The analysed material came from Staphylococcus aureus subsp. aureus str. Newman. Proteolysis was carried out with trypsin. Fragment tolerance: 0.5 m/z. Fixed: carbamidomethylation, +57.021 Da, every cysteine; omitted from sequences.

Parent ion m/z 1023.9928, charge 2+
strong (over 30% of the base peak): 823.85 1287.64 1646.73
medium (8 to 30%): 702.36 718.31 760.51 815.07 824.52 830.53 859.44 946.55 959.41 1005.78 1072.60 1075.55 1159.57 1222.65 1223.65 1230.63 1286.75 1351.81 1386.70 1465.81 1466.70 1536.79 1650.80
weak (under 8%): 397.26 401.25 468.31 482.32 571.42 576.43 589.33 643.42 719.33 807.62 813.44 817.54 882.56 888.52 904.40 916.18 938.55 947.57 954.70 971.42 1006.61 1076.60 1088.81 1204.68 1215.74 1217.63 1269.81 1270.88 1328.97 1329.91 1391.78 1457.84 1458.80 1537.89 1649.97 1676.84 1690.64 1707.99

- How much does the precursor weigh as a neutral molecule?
  2045.971 Da, where the mass equals 2 times (m/z − 1.00728).

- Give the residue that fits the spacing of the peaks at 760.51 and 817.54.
  The two peaks differ by 57.03; this matches glycine (G), residue mass 57.02.

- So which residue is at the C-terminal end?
  K (lysine).

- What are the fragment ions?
  702.36 -> y6 | 830.53 -> y7 +Q | 959.41 -> y8 +E | 1072.60 -> y9 +L | 1159.57 -> y10 +S | 1230.63 -> y11 +A | 1287.64 -> y12 +G | 1386.70 -> y13 +V | 1646.73 -> y15 +PY | 823.85 -> y15++ | 859.44 -> y16++ +A | 916.18 -> y17++ +L | 401.25 -> b4 | 760.51 -> b7 +PYV | 817.54 -> b8 +G | 888.52 -> b9 +A | 1217.63 -> b12 +SLE | 1676.84 -> b16 | 482.32 -> y4-H2O | 813.44 -> y7-NH3 | 815.07 -> y15-H2O++ | 643.42 -> b6-H2O

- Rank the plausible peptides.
  TDLAPYVGASLEQMAEDTK[+8.0142]
Probability: 0.99
Other candidates: -

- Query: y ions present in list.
  y6, y7, y8, y9, y10, y11, y12, y13, y15, y16 and y17.

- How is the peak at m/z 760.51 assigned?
  m/z 760.51 = b7; the first 7 residues (TDLAPYV), charge 1+.